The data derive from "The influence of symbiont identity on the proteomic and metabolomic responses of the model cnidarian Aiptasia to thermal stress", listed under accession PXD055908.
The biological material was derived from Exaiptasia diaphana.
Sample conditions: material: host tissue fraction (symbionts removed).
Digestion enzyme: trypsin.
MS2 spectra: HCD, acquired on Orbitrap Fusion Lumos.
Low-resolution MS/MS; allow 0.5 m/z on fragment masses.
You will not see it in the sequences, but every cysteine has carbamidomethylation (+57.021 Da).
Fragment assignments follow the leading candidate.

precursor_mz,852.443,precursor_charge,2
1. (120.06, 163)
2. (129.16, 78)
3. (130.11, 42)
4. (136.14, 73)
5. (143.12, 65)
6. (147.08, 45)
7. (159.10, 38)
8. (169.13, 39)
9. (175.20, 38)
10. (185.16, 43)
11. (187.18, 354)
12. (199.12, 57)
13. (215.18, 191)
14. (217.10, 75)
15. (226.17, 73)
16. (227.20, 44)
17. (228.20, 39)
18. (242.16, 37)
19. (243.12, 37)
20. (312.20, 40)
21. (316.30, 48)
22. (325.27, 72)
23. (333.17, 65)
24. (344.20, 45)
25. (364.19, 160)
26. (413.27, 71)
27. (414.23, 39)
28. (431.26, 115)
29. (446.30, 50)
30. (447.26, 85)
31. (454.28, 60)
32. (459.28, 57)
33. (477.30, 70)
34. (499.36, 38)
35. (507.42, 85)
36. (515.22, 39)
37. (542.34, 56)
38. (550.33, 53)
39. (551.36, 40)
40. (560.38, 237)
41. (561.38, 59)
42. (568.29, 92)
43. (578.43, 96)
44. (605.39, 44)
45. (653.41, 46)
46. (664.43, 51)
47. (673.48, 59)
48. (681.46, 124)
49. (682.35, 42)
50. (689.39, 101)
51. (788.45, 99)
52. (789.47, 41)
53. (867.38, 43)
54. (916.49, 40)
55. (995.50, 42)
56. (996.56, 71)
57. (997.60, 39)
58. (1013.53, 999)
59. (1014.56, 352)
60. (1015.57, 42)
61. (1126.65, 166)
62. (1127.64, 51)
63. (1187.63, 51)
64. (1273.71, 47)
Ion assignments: 147.08 (y1 +K), 333.17 (y3 +GE), 446.30 (y4 +I), 560.38 (y5 +N), 689.39 (y6 +E), 1013.53 (y9 +PQV), 507.42 (y9²⁺), 1126.65 (y10 +L), 1273.71 (y11 +F), 215.18 (b2 +TI), 316.30 (b3 +T), 431.26 (b4 +D), 578.43 (b5 +F), 1015.57 (b9), 129.16 (y1-H2O), 542.34 (y5-H2O), 995.50 (y9-H2O), 996.56 (y9-NH3), 413.27 (b4-H2O), 673.48 (b6-H2O), 187.18 (a2), 550.33 (a5), 788.45 (y7 or b7), 120.06 (imm(F)), 561.38 (y5 isotope), 1014.56 (y9 isotope)
Peptide matches:
1. TITDFLPQVENIGEK | firm
PTMs: none; Chemical formula: C76H122N18O26; Monoisotopic mass: 1702.8778 Da; Bonds covered: 10 of 14; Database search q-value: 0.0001; Precursor neutral mass: 1702.871 Da